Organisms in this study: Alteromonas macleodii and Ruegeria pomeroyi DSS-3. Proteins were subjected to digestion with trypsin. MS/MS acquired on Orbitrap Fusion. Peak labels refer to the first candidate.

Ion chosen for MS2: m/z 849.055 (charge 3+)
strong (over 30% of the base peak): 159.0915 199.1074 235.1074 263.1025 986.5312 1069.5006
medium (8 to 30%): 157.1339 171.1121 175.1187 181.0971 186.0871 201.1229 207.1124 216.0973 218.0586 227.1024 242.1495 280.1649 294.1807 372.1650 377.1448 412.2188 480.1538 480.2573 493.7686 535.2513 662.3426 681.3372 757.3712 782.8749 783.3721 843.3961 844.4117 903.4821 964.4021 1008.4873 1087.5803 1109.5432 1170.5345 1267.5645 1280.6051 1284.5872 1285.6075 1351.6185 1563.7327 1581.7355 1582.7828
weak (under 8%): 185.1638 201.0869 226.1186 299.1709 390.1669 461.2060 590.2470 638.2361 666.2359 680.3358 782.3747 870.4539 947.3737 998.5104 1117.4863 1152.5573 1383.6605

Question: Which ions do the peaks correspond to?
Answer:
- 294.1807: y2
- 480.2573: y3
- 680.3358: y5
- 843.3961: y6
- 1069.5006: y8
- 535.2513: y8++
- 1170.5345: y9
- 1284.5872: y10
- 1383.6605: y11
- 1581.7355: y13
- 263.1025: b2
- 377.1448: b3
- 480.1538: b4
- 666.2359: b5
- 964.4021: b8
- 662.3426: y5-H2O
- 1152.5573: y9-H2O
- 1267.5645: y10-NH3
- 1563.7327: y13-H2O
- 782.3747: y13-H2O++
- 782.8749: y13-NH3++
- 947.3737: b8-NH3
- 235.1074: a2
- 638.2361: a5
- 171.1121: internal-PT-CO
- 181.0971: internal-PT-H2O
- 186.0871: internal-GQ
- 199.1074: internal-PT
- 201.0869: internal-AE
- 201.1229: internal-TV
- 216.0973: internal-NT
- 218.0586: internal-NC
- 227.1024: internal-PE
- 242.1495: internal-QL
- 299.1709: internal-GQL
- 372.1650: internal-WGQ
- 390.1669: internal-PEY
- 412.2188: internal-PTVN
- 590.2470: internal-PEYAE
- 159.0915: imm(W)
- 783.3721: y13-NH3++ isotope

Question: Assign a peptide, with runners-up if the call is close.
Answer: {"DFNCWGQLPTVNTPEYAEWFK": 0.99}